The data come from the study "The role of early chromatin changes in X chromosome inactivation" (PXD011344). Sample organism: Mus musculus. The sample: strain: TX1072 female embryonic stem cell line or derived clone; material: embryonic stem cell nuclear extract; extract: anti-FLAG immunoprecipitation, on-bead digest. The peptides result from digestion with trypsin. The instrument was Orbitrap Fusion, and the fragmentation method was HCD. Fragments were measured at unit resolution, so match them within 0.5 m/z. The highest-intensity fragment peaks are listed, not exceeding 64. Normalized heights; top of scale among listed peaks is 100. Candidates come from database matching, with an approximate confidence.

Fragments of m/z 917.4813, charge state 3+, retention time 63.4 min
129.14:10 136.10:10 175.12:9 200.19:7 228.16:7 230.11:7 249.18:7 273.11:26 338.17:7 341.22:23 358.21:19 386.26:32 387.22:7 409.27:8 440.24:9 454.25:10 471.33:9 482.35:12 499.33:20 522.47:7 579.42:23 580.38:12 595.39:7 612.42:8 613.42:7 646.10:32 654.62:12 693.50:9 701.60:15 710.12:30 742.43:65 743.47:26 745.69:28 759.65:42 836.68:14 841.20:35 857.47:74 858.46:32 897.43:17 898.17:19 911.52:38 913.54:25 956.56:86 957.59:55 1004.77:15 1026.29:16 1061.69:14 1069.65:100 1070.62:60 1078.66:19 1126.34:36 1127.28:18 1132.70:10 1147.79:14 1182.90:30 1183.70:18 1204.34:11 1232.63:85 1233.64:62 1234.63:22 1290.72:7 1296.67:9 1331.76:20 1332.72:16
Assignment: ASNLLLSHKNPDQVYLVDYGLAYR with an M+1 precursor
Assignment confidence: 0.90
Other contenders: none found
PTMs: none
Formula: C125H193N33O37
Monoisotopic mass: 2748.4235 Da
Backbone bonds with an ion: 19 of 23
Neutral mass: 2749.422 Da (M+1 peak)
Marked peaks:
136.10: imm Y
175.12: y1
273.11: b3
338.17: y2
358.21: a4
386.26: b4
387.22: b4 M+1
409.27: y3
471.33: a5
482.35: b5-NH3
499.33: b5
522.47: y4
579.42: y5
595.39: b6-NH3
612.42: b6
646.10: b12++
710.12: b13++
742.43: y6
743.47: y6 M+1
759.65: b14++
836.68: y14++
841.20: b15++
857.47: y7
858.46: y7 M+1
897.43: b16++
911.52: prec-H2O+++
956.56: y8
1004.77: b18++
1026.29: y17++
1069.65: y9
1070.62: y9 M+1
1078.66: b10
1126.34: y19++
1182.90: y20++
1232.63: y10
1233.64: y10 M+1
1290.72: b12
1296.67: y22++
1331.76: y11
1332.72: y11 M+1